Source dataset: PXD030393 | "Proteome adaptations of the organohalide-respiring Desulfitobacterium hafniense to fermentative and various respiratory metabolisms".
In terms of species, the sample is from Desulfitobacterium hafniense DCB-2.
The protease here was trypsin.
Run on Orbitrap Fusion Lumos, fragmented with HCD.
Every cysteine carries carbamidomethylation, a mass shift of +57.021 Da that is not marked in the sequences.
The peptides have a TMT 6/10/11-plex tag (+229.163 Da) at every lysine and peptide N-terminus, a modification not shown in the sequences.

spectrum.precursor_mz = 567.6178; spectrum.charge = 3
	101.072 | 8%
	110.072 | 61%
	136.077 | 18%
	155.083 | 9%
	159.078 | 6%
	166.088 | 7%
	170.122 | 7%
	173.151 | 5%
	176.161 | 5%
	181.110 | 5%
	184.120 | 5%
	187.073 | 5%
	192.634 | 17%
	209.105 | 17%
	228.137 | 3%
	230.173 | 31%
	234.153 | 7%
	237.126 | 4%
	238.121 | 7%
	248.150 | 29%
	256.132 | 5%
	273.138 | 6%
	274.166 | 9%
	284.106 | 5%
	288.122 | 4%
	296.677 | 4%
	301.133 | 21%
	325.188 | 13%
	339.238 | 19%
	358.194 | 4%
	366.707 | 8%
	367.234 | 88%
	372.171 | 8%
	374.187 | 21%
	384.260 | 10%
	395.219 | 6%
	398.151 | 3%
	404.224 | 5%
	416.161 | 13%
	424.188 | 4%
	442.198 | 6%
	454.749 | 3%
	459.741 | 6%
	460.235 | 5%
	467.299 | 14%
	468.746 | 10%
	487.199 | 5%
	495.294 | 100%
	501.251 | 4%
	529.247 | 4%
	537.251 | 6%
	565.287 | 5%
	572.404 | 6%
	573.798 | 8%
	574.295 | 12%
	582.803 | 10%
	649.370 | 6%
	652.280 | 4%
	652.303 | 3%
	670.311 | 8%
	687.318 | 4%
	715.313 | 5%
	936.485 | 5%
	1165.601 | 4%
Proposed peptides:
* HQPGTGEIDYHAF 99%
Modifications: only the fixed ones
Chemical formula: C74[13C]4H110N19[15N]O23
Theoretical neutral mass: 1699.8157 Da
Cleavages seen: 11 of 12
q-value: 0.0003
Protein: Hydroxypyruvate isomerase (Dhaf_1174, B8G117)
Species: Desulfitobacterium hafniense
Measured neutral mass: 1699.832 Da
Assignments:
* 101.072 = Imm-Q
* 110.072 = Imm-H
* 136.077 = Imm-Y
* 155.083 = internal PG
* 159.078 = internal GT
* 166.088 = y1
* 181.110 = internal HA-CO
* 184.120 = b1++
* 187.073 = internal GE
* 209.105 = internal HA
* 230.173 = tag ion
* 237.126 = y2
* 238.121 = internal PGT-H2O
* 248.150 = b2++
* 256.132 = internal PGT
* 273.138 = internal YH-CO
* 288.122 = internal TGE
* 296.677 = b3++
* 301.133 = internal YH
* 325.188 = b4++
* 339.238 = a1
* 366.707 = b5-H2O++
* 367.234 = b1
* 372.171 = internal YHA
* 374.187 = y3
* 395.219 = b6-H2O++
* 404.224 = b6++
* 416.161 = internal DYH
* 442.198 = internal PGTGE
* 459.741 = b7-H2O++
* 460.235 = b7-NH3++
* 467.299 = a2
* 468.746 = b7++
* 487.199 = internal DYHA
* 495.294 = b2
* 529.247 = internal IDYH
* 537.251 = y4
* 573.798 = b9-H2O++
* 574.295 = b9-NH3++
* 582.803 = b9++
* 649.370 = b4
* 652.280 = y5
* 936.485 = b7